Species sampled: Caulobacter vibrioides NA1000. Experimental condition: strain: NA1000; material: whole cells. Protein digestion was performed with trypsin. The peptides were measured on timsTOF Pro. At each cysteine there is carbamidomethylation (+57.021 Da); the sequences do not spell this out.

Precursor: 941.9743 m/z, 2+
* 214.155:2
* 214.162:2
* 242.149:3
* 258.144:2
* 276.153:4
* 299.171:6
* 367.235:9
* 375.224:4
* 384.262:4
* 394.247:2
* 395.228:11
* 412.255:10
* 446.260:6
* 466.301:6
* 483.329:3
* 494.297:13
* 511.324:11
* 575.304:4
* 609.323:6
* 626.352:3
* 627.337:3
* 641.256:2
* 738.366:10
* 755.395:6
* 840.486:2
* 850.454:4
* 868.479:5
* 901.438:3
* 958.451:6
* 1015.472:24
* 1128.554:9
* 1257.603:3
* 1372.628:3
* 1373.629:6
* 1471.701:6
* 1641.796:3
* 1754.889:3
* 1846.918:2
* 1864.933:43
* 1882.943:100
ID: QLGLVDELGGYYEAVEK
Match confidence: 99%
Monoisotopic mass: 1881.9360 Da | Intensity explained: 79% | Protein match: Signal peptide peptidase A (sppA, A0A0H3C8B4) | Species: Caulobacter vibrioides | Precursor neutral mass: 1881.934 Da | Residues whose order the peaks leave open: E16-K17
Peak annotations:
214.155: a2
242.149: b2
258.144: y2-H2O
276.153: y2
299.171: b3
375.224: y3
384.262: a4
394.247: b4-H2O
395.228: b4-NH3
412.255: b4
446.260: y4
483.329: a5
494.297: b5-NH3
511.324: b5
575.304: y5
609.323: b6-NH3
626.352: b6
738.366: y6
755.395: b7
840.486: a8
868.479: b8
901.438: y7
958.451: y8
1015.472: y9
1128.554: y10
1257.603: y11
1372.628: y12
1471.701: y13
1641.796: y15
1754.889: y16
1882.943: prec